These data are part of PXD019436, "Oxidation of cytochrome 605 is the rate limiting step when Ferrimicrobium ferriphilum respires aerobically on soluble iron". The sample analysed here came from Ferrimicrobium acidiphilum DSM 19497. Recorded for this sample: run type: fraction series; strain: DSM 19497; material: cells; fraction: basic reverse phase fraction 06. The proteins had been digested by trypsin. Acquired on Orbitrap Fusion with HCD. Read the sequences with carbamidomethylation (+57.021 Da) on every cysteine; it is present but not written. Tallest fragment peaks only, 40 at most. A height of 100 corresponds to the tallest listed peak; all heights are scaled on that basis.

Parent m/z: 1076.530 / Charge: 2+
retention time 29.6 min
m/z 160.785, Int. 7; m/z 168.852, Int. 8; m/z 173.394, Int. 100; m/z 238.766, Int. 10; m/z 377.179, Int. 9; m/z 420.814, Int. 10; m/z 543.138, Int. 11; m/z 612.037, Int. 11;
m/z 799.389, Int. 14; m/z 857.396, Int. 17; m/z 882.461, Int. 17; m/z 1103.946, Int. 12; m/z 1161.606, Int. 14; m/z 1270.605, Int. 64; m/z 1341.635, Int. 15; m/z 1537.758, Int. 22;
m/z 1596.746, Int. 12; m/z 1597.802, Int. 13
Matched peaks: {"y9": 857.40, "y14": 1270.61, "y15 +A": 1341.64, "y18 +PSA": 1596.75, "b9": 882.46}
Putative peptide: IDVIDPSAAPGTGTPEAGGPSSR [toss-up]